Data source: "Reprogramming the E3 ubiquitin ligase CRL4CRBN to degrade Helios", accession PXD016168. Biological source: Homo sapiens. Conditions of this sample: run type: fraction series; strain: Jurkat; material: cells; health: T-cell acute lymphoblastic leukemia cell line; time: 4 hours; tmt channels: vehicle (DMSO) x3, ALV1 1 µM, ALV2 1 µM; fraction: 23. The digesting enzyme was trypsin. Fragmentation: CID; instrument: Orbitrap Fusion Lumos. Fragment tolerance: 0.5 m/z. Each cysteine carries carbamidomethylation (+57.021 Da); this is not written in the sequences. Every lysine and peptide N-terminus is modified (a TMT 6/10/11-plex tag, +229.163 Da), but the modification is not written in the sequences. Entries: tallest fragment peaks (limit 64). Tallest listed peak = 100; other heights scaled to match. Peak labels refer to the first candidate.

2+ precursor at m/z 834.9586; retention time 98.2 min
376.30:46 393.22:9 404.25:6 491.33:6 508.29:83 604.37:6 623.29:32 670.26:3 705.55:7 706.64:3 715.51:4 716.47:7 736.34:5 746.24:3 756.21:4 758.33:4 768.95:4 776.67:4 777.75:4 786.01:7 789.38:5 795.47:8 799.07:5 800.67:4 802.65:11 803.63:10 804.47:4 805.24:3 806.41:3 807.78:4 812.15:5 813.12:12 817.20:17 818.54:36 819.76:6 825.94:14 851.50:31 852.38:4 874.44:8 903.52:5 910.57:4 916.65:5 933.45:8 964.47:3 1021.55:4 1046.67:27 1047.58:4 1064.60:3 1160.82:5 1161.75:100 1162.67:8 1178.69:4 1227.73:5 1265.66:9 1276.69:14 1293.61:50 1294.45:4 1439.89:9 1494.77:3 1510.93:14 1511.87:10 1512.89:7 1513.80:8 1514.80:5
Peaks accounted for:
y1 376.30
y3 604.37
y4 705.55
y5 818.54
y7 1046.67
y8 1161.75
y9 1276.69
b1 393.22
b2 508.29
b3 623.29
b4 736.34
b5 851.50
b6 964.47
b8 1178.69
b9 1293.61
y5-H2O 800.67
a9 1265.66
prec-H2O^2 825.94
y4 isotope 706.64
b5 isotope 852.38
y8 isotope 1162.67
b9 isotope 1294.45
Likeliest peptide: YN[Deamidated]DIDLTIDK
Assignment confidence: secure, 99%
Runners-up: none close
Modified residues: deamidation on N2; Monoisotopic mass: 1667.9024 Da; Intensity explained: 66%; Backbone bonds with an ion: 9 of 9; Taxon: Homo sapiens; Precursor neutral mass: 1667.903 Da